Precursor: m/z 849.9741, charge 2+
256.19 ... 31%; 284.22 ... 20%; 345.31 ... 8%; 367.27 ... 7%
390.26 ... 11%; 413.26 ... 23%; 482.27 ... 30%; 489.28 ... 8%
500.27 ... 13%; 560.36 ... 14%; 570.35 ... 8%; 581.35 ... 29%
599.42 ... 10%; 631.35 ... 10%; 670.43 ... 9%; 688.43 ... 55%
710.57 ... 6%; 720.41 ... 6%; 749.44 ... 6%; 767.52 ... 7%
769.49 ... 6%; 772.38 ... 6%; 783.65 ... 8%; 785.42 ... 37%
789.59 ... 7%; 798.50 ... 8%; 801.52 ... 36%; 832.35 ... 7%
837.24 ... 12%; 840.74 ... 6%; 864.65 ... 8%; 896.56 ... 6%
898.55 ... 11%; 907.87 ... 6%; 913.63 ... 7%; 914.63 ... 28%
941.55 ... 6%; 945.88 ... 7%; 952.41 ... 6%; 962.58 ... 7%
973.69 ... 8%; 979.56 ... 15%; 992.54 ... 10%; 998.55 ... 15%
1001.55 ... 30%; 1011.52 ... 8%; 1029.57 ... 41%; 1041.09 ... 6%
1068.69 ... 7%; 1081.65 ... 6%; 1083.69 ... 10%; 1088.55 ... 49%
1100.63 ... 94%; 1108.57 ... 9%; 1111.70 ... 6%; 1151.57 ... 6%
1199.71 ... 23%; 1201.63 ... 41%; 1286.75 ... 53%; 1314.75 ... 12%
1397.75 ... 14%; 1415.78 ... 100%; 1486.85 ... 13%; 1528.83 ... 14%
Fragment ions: y4 at 390.26; y5 at 489.28; y6 at 560.36; y7 at 631.35; y8 at 688.43; y9 at 801.52; y10 at 914.63; y11 at 1029.57; y12 at 1100.63; y13 at 1199.71; y14 at 1286.75; y15 at 1415.78; y16 at 1528.83; b2 at 284.22; b3 at 413.26; b4 at 500.27; b5 at 599.42; b6 at 670.43; b7 at 785.42; b8 at 898.55; b10 at 1068.69; y10-18 at 896.56; y12-17 at 1083.69; y15-18 at 1397.75; b4-18 at 482.27; b5-18 at 581.35; b7-18 at 767.52; a2 at 256.19; a11 at 1111.70
Potential peptides:
  (cam)-IIESVADLLGAAVGASR (confidence 85%)
Calculated monoisotopic mass: 1697.9312 Da | Precursor mass error: +1.4 ppm | Explained intensity: 67% | Order not fixed by the main ion series: G14-R17

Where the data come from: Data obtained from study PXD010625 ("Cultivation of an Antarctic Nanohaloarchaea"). Conditions of this sample: run type: fraction series; organism: Candidatus Nanohaloarchaeum antarcticus with Halorubrum lacusprofundi (enrichment co-culture); material: cells (whole cell protein extract); extract: SDS-PAGE gel slice, in-gel trypsin digest; fraction: gel slice below 52 kDa. Peptides were generated by digestion with trypsin. Instrument = Orbitrap Fusion Lumos. Expect fragment mass errors of up to 0.5 m/z.